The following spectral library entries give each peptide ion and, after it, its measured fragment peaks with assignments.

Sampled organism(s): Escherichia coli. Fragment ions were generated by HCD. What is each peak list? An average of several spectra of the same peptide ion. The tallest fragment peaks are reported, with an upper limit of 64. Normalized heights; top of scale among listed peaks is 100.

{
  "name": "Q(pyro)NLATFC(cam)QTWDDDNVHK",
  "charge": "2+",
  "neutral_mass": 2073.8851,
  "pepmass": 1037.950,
  "peak_list": [[147.1128, 12, "y1"], [156.0769, 10], [159.0918, 9, "immonium W"], [165.1023, 7], [173.0922, 13, "AT internal"], [175.1191, 8], [178.0645, 7], [212.1029, 4, "QT-18 internal"], [221.1285, 11, "TF-28 internal"], [226.0824, 11, "b2"], [230.1135, 4, "QT internal"], [237.1347, 6, "VH internal"], [248.1507, 4], [249.1233, 5, "TF internal"], [266.1615, 24, "y2-18"], [268.1656, 16, "LAT-18 internal"], [284.1717, 41, "y2"], [286.1764, 5, "LAT internal"], [289.0965, 16, "C(cam)Q internal"], [294.1450, 8], [302.1501, 4], [308.1063, 9, "FC(cam) internal"], [311.1714, 49, "a3"], [339.1664, 100, "b3"], [365.1825, 6], [372.1337, 6, "C(cam)QT-18 internal"], [382.2085, 7, "a4"], [383.2407, 7, "y3"], [390.1440, 10, "C(cam)QT internal"], [409.1543, 5, "TFC(cam) internal"], [410.2035, 43, "b4"], [436.1652, 4, "FC(cam)Q internal"], [465.2460, 6], [467.2256, 4], [476.2144, 10], [483.2567, 4, "a5"], [493.2409, 82, "b5-18"], [497.2833, 19, "y4"], [511.2513, 32, "b5"], [559.1995, 5], [595.2883, 4, "y5-17"], [612.3120, 26, "y5"], [640.3093, 22, "b6-18"], [696.2588, 4], [709.3079, 6], [727.3388, 19, "y6"], [824.3524, 5, "y7-18"], [825.3447, 4, "y7-17"], [842.3640, 24, "y7"], [1010.4323, 4, "y8-18"], [1011.4264, 4, "y8-17"], [1028.4436, 27, "y8"], [1111.4755, 6, "y9-18"], [1129.4906, 29, "y9"], [1222.5153, 4], [1239.5404, 5, "y10-18"], [1240.5261, 15, "y10-17"], [1257.5504, 8, "y10"], [1399.5712, 5, "y11-18"], [1400.5608, 9, "y11-17"], [1417.5813, 24, "y11"], [1564.6486, 14, "y12"], [1665.6970, 9, "y13"]]
}
Est. probability: 0.99

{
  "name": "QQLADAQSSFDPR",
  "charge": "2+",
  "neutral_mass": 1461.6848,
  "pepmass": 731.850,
  "peak_list": [[101.0713, 5, "a1"], [124.4754, 4], [124.4887, 5], [124.4945, 6], [124.5109, 6], [124.5195, 6], [124.5263, 3], [124.5368, 5], [129.0659, 5], [146.0923, 6], [175.1189, 9, "y1"], [182.0811, 13], [183.1491, 5], [185.0920, 7], [199.1804, 9], [209.0919, 4], [211.1440, 4], [213.0868, 19], [227.1752, 10], [229.1181, 5], [239.1137, 8, "b2-18"], [240.0977, 14, "b2-17"], [242.1497, 6], [255.1450, 3, "y2-17"], [257.1242, 8, "b2"], [272.1714, 100, "y2"], [278.1530, 11], [279.1336, 27], [298.1757, 4], [300.1551, 5, "LAD internal"], [301.7818, 6], [308.1601, 10], [324.1186, 4], [325.1867, 5], [326.1706, 35], [326.2433, 6], [339.2025, 8], [343.1973, 15], [353.1814, 13, "b3-17"], [389.1826, 17], [390.1654, 5], [407.1936, 8], [424.2179, 3, "b4-17"], [426.2344, 4], [436.2190, 5], [454.2292, 45], [455.2859, 11], [506.2639, 12], [538.2616, 4, "b5-18"], [611.3260, 28], [708.3307, 5, "y6"], [710.3943, 6], [715.3264, 4], [781.4310, 9], [836.3896, 3, "y7"], [852.4679, 16], [907.4262, 5, "y8"], [951.5360, 6], [1022.4527, 6, "y9"], [1093.4902, 6, "y10"], [1109.6064, 3], [1173.5167, 8, "b11-18"], [1206.5784, 6, "y11"], [1238.6479, 4]]
}
Est. probability: 0.99

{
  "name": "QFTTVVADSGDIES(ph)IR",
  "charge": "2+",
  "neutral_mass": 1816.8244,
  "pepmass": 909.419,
  "peak_list": [[129.1024, 16], [130.0863, 8], [136.0618, 63], [136.0756, 9], [147.1129, 14], [152.0566, 9], [175.1190, 29, "y1"], [185.0921, 9], [201.1233, 7, "TV internal"], [228.1343, 11], [230.1287, 10], [231.1128, 25], [248.1392, 34, "a2"], [258.1236, 11, "b2-18"], [259.1078, 9, "b2-17"], [261.1268, 12], [276.1345, 26, "b2"], [276.1670, 17], [284.1604, 8], [288.2030, 25, "y2"], [294.1811, 11], [330.0596, 6], [332.1602, 5], [357.2243, 9, "y3-98"], [359.1714, 13, "b3-18"], [360.1552, 10, "b3-17"], [377.1818, 15, "b3"], [410.0262, 7], [425.1817, 32], [428.0364, 21], [431.2289, 7], [442.2081, 15], [443.1917, 43], [457.2435, 11], [460.2189, 22, "b4-18"], [461.2022, 9, "b4-17"], [486.2668, 9, "y4-98"], [508.0024, 16], [514.2659, 7], [541.2764, 13], [542.2599, 26], [559.2873, 18, "b5-18"], [560.2743, 6, "b5-17"], [599.3513, 30, "y5-98"], [658.3545, 7, "b6-18"], [697.3298, 5, "y5"], [715.4073, 12], [771.3998, 13, "y7-98"], [829.3387, 10], [842.4204, 7], [851.4273, 20], [858.4315, 44, "y8-98"], [956.4100, 15, "y8"], [965.4329, 25], [973.4576, 39, "y9-98"], [1044.4952, 92, "y10-98"], [1071.4333, 12, "y9"], [1125.5542, 6], [1142.4729, 25, "y10"], [1143.5677, 100, "y11-98"], [1241.5411, 25, "y11"], [1242.6469, 18], [1343.6855, 20, "y13-98"], [1444.7288, 27, "y14-98"]]
}
Est. probability: 0.99

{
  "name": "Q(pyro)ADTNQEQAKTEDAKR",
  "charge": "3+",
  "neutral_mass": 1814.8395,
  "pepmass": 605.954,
  "peak_list": [[129.1024, 71], [147.1130, 11], [155.0815, 43, "a2"], [171.0764, 15], [175.1190, 51, "y1"], [183.0765, 45, "b2"], [189.0872, 39, "DT-28 internal"], [199.0712, 14, "DT-18 internal"], [200.1392, 8, "AK internal"], [216.0982, 11, "TN internal"], [217.0819, 23, "DT internal"], [221.0849, 10], [225.0431, 31], [239.0950, 42], [243.1086, 9, "NQ internal"], [295.1025, 8], [298.1033, 41, "b3"], [299.0617, 16], [313.1143, 7], [354.1364, 8], [360.1879, 17, "y6^2"], [363.1299, 7], [374.2508, 44, "y3"], [381.1400, 33, "b4-18"], [399.1509, 50, "b4"], [424.2349, 19, "y7^2"], [450.1638, 9], [459.7554, 23, "y8^2"], [461.5619, 8], [489.2793, 31, "y4"], [495.1836, 14, "b5-18"], [496.1754, 6], [501.2507, 12], [513.1940, 8, "b5"], [514.7779, 23, "y9-18^2"], [515.2736, 36, "y9-17^2"], [523.7844, 20, "y9^2"], [533.9181, 13], [539.2596, 9], [539.5923, 13], [579.2995, 42, "y10-18^2"], [588.3049, 75, "y10^2"], [594.2784, 12], [600.2855, 14], [600.6113, 15], [618.3225, 33, "y5"], [634.8194, 11], [635.3155, 13], [641.2542, 10, "b6"], [643.3299, 31, "y11-18^2"], [643.8221, 89, "y11-17^2"], [652.3342, 56, "y11^2"], [683.3303, 10], [691.8379, 25], [700.8434, 47, "y12-17^2"], [709.3554, 100, "y12^2"], [719.3668, 86, "y6"], [751.3678, 16, "y13-17^2"], [759.8790, 31, "y13^2"], [808.8828, 9, "y14-17^2"], [817.3928, 10, "y14^2"], [847.4628, 17, "y7"], [918.4996, 21, "y8"], [1046.5594, 11, "y9"]]
}
Est. probability: 0.99